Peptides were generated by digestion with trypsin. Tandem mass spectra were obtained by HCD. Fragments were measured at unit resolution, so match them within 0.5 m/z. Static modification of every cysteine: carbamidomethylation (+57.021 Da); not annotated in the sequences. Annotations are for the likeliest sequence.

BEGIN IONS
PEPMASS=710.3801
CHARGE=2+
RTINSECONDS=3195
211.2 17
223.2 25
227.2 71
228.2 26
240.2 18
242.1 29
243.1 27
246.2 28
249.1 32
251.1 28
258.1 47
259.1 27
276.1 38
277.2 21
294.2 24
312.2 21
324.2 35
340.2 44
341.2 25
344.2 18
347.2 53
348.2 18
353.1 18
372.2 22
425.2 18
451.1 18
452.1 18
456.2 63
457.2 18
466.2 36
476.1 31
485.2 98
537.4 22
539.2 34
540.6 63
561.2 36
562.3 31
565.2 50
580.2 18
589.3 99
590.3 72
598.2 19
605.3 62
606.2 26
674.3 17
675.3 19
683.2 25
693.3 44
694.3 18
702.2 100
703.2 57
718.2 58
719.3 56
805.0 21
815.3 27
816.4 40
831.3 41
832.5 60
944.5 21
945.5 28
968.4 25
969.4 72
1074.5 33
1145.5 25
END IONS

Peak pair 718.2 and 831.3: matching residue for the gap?
Taking the difference yields 113.1, in agreement with leucine or isoleucine (L/I), residue mass 113.1.

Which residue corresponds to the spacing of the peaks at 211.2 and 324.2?
Between the peaks lies a gap of 113.0, matching leucine or isoleucine (L/I), for which the residue mass is 113.1.

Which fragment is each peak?
- 211.2: b2
- 276.1: y2
- 324.2: b3
- 347.2: y3
- 452.1: b4
- 476.1: y4
- 537.4: b9++
- 589.3: b5
- 605.3: y5
- 606.2: y5 isotope
- 674.3: a6
- 718.2: y6
- 815.3: b7
- 831.3: y7
- 944.5: b8
- 968.4: y8

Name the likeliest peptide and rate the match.
* [-17.0265]-QVLQHIIEEAEK | almost certain, 99%

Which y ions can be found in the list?
y2, y3, y4, y5, y6, y7 and y8.

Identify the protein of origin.
Uncharacterized N-acetyltransferase YsnE (ysnE, P94562), residues 90 to 101.

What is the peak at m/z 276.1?
m/z 276.1 represents y2, namely the last 2 residues (EK), charge 1+.